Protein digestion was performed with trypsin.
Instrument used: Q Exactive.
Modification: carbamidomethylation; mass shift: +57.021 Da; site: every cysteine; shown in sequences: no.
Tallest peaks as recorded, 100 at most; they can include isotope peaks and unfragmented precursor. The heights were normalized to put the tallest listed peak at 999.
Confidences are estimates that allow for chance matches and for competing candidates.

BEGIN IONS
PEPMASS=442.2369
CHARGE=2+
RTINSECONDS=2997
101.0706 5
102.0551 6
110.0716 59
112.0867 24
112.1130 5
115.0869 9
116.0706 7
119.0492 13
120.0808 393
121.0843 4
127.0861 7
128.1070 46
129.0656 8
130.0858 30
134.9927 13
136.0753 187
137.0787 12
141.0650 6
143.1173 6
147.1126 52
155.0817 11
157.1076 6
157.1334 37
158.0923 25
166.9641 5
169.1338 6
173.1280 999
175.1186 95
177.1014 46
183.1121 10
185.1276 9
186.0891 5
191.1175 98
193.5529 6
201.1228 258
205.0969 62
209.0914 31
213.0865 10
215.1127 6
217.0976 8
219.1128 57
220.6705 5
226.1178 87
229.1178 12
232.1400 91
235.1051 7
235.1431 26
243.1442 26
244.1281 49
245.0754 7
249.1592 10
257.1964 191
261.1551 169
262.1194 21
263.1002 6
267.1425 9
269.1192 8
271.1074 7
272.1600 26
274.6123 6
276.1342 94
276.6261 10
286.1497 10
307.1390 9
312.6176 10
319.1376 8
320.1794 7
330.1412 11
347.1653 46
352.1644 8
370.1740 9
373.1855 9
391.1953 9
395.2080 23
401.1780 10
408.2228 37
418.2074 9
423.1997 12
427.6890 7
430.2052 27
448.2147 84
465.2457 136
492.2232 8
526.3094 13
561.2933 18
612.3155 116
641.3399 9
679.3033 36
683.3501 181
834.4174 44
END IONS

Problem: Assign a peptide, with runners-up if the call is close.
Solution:
1. SLAFGFNK, probability 0.99

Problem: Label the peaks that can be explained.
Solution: y1 (147.1126), y2 (261.1551), y3 (408.2228), y4 (465.2457), y5 (612.3155), y6 (683.3501), b2 (201.1228), b3 (272.1600), y1-NH3 (130.0858), y2-H2O (243.1442), y2-NH3 (244.1281), y3-NH3 (391.1953), y4-NH3 (448.2147), b2-H2O (183.1121), a2 (173.1280), int. LA-CO (157.1334), int. FG-CO (177.1014), int. LA (185.1276), int. AF-CO (191.1175), int. FG (205.0969), int. AF (219.1128), int. FN (262.1194), int. AFG (276.1342), int. GFN (319.1376), int. FGF (352.1644), int. AFGF (423.1997), F immonium (120.0808), F immonium isotope (121.0843)

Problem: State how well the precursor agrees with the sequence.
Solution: We calculate m/z 442.2373, so the error is -0.8 ppm.

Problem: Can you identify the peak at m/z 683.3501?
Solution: The ion y6 accounts for m/z 683.3501: the last 6 residues (AFGFNK), charge 1+.

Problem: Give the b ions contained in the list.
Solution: b2 and b3.

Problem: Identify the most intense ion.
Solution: The peak at m/z 173.1280 comes from a2, that is, the first 2 residues (SL), charge 1+, minus CO.